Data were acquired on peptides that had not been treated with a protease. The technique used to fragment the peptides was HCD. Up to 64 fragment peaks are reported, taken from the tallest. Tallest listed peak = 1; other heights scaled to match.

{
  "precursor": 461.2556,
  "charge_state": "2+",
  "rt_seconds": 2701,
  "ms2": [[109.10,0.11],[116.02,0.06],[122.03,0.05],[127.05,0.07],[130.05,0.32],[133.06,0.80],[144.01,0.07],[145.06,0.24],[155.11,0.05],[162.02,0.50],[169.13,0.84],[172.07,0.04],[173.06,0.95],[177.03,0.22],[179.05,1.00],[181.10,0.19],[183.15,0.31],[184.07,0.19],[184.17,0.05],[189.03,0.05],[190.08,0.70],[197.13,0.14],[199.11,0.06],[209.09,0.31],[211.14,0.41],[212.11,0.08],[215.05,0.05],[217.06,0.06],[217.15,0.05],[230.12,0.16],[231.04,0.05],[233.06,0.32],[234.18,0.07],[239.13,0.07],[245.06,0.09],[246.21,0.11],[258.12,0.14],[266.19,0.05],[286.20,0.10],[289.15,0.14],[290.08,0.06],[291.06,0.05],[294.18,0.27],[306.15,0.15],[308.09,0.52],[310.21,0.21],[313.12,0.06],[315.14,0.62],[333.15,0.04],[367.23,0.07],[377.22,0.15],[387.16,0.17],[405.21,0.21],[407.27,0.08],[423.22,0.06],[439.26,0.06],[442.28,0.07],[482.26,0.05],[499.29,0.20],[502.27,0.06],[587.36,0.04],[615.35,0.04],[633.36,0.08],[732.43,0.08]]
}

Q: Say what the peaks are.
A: 133.06 y1 +N; 190.08 y2 +G; 289.15 y3 +V; 499.29 y5 +PL; 423.22 b4; 633.36 b6 +PL; 732.43 b7 +V; 172.07 y2-H2O; 173.06 y2-NH3; 482.26 y5-NH3; 209.09 b2-H2O; 306.15 b3-H2O; 405.21 b4-H2O; 502.27 b5-H2O; 615.35 b6-H2O; 199.11 a2; 294.18 int. PPV; 310.21 int. VPL; 367.23 int. PLVG; 407.27 int. PVPL

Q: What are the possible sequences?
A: EPPVPLVGN
Assignment confidence: very high

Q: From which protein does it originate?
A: Carbonic anhydrase 3 (Ca3, P16015), residues 235 to 243.